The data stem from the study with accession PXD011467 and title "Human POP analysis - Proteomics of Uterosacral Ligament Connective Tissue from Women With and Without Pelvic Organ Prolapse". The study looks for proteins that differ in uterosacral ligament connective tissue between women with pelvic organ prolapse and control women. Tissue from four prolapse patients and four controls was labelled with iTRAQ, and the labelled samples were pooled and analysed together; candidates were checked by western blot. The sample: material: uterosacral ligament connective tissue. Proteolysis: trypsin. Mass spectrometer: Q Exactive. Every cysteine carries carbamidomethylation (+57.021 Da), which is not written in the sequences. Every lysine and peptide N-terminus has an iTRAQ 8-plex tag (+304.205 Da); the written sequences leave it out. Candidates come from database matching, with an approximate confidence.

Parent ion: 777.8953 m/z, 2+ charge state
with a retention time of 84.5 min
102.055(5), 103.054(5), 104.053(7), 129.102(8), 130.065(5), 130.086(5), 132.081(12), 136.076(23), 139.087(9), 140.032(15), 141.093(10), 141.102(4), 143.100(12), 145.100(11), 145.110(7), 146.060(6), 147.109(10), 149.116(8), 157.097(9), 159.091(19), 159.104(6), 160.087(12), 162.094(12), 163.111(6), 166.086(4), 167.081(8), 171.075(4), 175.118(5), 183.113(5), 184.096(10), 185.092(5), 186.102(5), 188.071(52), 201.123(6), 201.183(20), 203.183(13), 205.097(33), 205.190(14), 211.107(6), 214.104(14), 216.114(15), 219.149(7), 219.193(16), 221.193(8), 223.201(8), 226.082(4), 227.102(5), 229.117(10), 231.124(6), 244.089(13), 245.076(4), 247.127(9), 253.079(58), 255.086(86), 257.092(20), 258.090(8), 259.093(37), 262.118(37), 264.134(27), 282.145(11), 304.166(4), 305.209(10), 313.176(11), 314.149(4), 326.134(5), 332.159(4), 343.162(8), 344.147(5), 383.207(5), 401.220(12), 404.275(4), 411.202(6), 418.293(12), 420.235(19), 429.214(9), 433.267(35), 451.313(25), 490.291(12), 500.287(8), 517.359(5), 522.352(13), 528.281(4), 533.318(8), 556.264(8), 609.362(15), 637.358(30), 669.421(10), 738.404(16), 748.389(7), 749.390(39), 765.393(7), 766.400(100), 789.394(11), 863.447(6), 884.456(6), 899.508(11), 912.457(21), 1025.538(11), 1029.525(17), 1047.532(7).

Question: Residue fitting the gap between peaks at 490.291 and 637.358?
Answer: Taking the difference yields 147.067, in agreement with phenylalanine (F), residue mass 147.068.

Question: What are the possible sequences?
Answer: QGFEPPSFVGW
Reliability: secure

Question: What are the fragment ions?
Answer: 102.055 is E immonium, 159.091 is W immonium, 205.097 is y(1), 262.118 is y(2), 264.134 is int PPS-18, 282.145 is int PPS, 304.166 is int FVG, 305.209 is whole tag, 314.149 is int PSF-18, 332.159 is int PSF, 429.214 is int PPSF, 433.267 is b(1), 490.291 is b(2), 528.281 is int PPSFV, 609.362 is a(3), 637.358 is b(3), 738.404 is a(4), 748.389 is b(4)-18, 766.400 is b(4), 789.394 is y(7), 863.447 is b(5), 1029.525 is b(7)-18, 1047.532 is b(7)

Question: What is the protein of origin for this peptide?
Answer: Gelsolin (GSN, P06396), residues 749 to 759; it is shared, with other genes numbering 1.

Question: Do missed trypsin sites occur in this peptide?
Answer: There are none.